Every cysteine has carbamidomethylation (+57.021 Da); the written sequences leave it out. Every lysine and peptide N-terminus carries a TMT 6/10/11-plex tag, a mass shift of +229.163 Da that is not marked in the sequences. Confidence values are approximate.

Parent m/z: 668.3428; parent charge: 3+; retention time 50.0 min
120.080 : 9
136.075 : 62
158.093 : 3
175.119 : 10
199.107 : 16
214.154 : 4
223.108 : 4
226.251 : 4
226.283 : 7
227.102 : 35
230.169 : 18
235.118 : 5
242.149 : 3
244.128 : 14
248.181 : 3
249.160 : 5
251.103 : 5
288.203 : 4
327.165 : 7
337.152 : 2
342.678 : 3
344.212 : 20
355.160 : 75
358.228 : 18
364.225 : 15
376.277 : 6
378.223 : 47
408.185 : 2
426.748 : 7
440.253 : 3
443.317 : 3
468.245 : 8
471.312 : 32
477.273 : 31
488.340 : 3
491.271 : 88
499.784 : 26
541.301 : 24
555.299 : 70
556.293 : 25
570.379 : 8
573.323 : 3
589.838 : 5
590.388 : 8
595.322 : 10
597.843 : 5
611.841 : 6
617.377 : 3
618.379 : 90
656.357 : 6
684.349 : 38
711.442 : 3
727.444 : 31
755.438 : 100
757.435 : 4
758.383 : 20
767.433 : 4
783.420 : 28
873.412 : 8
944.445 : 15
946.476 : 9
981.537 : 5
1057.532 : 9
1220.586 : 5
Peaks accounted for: imm. Y 136.075, b4 684.349, b5 783.420, b3 556.293, y6 758.383, b1 344.212, intact tag 230.169, y8 944.445, y5 595.322, y1 175.119, b6 946.476, y9 1057.532, y7 873.412, a4 656.357, y10 1220.586, y1-NH3 158.093, y3-NH3 408.185
Top candidate: NPDQVYLADYGLSYR (confidence 99%)
Mods: only the fixed ones
Precursor error: +3.3 ppm
Matched intensity: 25%
Bonds covered: 10 of 14
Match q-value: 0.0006
Protein's organism: Homo sapiens
Stretches of unproven order: P2-D3, G11-Y14

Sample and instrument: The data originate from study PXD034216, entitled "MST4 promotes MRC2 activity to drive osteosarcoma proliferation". Sample species: Homo sapiens. Conditions of this sample: strain: SaOS-2; material: osteosarcoma cells; tmt mix: MST4 overexpression and empty vector control, three replicates each. The peptides come from proteins digested with trypsin. Instrument: Orbitrap Fusion; fragmentation: HCD.